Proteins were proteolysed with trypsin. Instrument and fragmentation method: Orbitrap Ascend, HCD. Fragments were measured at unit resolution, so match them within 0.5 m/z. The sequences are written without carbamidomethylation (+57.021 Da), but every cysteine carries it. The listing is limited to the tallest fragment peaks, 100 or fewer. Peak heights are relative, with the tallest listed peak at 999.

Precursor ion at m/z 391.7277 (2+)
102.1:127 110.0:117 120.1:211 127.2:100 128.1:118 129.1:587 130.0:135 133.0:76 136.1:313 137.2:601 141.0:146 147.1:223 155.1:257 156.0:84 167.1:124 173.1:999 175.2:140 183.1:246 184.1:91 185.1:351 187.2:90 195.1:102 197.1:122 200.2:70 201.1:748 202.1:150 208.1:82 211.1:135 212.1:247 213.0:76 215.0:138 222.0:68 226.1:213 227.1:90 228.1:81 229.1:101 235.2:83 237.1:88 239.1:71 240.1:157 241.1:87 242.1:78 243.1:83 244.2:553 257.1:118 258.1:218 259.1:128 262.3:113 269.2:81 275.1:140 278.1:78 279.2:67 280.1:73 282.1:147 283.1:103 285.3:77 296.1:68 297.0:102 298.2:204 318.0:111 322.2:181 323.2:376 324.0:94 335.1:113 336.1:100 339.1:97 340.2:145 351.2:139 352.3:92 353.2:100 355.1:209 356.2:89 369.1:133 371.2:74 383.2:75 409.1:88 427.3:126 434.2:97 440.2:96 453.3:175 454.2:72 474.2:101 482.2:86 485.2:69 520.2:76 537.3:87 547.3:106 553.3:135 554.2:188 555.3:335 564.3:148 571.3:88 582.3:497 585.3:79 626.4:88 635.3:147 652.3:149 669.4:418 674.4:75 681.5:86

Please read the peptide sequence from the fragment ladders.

The precursor has m/z 391.7277 and charge 2+, which gives a neutral mass of 781.441 Da.

y-ion ladder, read starting at the C-terminus, from H2O plus a proton (19.018):
y(n) 155.1: +136.1 = a gap, not read here
y(n) 212.1: +57.0 = G
y(n) 340.2: +128.1 = K/Q
y(n) 453.3: +113.1 = L/I
y(n) 582.3: +129.0 = E
Final y -> MH+: 200.1 = possibly A + E, or L/I + S, or T + V

b ladder (N-terminus first), start = proton (1.007):
b2 201.1: +200.1 = possibly A + E, or L/I + S, or T + V
b(n) 571.3: +370.2 = a gap, not read here
MH+ - H2O - last b ion: 193.1 = a gap, not read here

Reading, N- to C-terminus: (200.1 Da)EL(K/Q)G(136.1 Da) (unresolved stretches are given as masses). I and L are not distinguished.

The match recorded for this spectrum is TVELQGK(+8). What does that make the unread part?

TV accounts for the 200.1 gap (calc. 200.116).
K(+8) accounts for the 136.1 gap (calc. 136.109).
Peptide mass: 781.443 Da (calculated).

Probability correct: 99%
Marked peaks:
mz,ion
137.2,y(1)-H2O+
155.1,y(1)+
173.1,a(2)+
183.1,b(2)-H2O+
195.1,y(2)-NH3+
201.1,b(2)+
212.1,y(2)+
323.2,y(3)-NH3+
340.2,y(3)+
453.3,y(4)+
454.2,y(4)+ isotope
553.3,b(5)-H2O+
554.2,b(5)-NH3+
564.3,y(5)-H2O+
571.3,b(5)+
582.3,y(5)+